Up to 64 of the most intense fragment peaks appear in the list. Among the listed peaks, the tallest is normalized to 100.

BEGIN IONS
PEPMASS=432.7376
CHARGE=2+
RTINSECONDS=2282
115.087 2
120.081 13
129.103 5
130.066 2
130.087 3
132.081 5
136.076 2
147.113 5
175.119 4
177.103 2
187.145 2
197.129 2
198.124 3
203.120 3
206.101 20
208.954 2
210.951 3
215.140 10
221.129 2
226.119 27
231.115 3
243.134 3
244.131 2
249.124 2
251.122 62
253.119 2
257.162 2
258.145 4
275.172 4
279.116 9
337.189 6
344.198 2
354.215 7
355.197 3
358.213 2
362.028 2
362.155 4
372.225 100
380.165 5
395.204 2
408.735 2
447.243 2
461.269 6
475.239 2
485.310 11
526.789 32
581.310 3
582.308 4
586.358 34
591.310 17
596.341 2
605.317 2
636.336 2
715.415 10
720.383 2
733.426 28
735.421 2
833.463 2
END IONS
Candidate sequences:
  MFTLPQK (0.99)
Formula: C40H65N9O10S | Theoretical neutral mass: 863.4575 Da | Precursor error: +3.6 ppm | Bonds covered: 6 of 6 | Observed mass: 863.461 Da | Residues the ladder does not order: none
Peak annotations:
- F immonium, 120.081
- y1-H2O, 129.103
- y1-NH3, 130.087
- y1, 147.113
- int. TL-CO, 187.145
- int. TL-H2O, 197.129
- int. PQ-CO, 198.124
- int. TL, 215.140
- int. FT-CO, 221.129
- int. PQ, 226.119
- int. FT-H2O, 231.115
- int. FT, 249.124
- a2, 251.122
- y2-H2O, 257.162
- y2-NH3, 258.145
- y2, 275.172
- b2, 279.116
- y3-H2O, 354.215
- y3-NH3, 355.197
- y6-H2O++, 358.213
- b3-H2O, 362.155
- y3, 372.225
- b3, 380.165
- b4-H2O, 475.239
- y4, 485.310
- y5, 586.358
- y6-H2O, 715.415
- y6, 733.426

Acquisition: Organism of origin: Homo sapiens. Digestion protease: trypsin. Fragmentation used: HCD.